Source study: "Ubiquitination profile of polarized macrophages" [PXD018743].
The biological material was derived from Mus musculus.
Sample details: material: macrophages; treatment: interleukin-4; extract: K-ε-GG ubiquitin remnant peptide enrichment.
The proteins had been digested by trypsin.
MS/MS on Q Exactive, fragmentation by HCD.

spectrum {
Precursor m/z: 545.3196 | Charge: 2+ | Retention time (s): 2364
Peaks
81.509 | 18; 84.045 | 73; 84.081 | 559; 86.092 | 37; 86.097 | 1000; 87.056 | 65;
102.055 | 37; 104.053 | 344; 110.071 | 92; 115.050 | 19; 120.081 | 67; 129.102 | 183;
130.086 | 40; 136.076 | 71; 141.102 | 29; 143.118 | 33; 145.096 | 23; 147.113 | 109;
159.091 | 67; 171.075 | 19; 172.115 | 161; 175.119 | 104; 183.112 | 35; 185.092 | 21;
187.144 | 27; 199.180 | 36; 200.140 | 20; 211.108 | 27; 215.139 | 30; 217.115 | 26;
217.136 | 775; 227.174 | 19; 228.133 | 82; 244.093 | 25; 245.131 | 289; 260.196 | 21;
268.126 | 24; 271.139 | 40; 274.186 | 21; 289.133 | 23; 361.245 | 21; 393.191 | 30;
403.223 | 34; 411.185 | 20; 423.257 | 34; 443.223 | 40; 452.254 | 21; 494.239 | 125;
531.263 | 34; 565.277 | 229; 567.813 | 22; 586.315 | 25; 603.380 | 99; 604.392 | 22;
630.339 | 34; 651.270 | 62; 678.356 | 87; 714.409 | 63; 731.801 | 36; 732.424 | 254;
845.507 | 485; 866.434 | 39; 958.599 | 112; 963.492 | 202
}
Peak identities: 84.05: Imm-E-H2O | 84.08: Imm-K-NH3 | 86.10: Imm-L/I | 102.06: Imm-E | 104.05: Imm-M | 129.10: y1-H2O | 130.09: y1-NH3 | 147.11: y1 | 187.14: internal-TI-CO | 199.18: internal-LI-CO | 215.14: internal-TI | 217.14: a2 | 227.17: internal-LI | 245.13: b2 | 260.20: y2 | 361.25: y3 | 423.26: y6 2+ | 586.32: internal-IEK(gg)T | 603.38: y4 | 714.41: y5-H2O | 732.42: y5 | 845.51: y6 | 958.60: y7
Candidate sequences: {"MLIEK(gg)TIK": "secure"}
Modified residues: a diglycine remnant of ubiquitin on K5
Formula: C48H88N12O14S
Precursor mass error: -1.6 ppm
Matched intensity: 68%
Protein match: Platelet glycoprotein 4 (Cd36, Q08857)
Position in protein: 32-39
Organism: Mus musculus
Neutral mass: 1088.625 Da
Peptide ends: one end was not made by the enzyme
Order taken from the database: none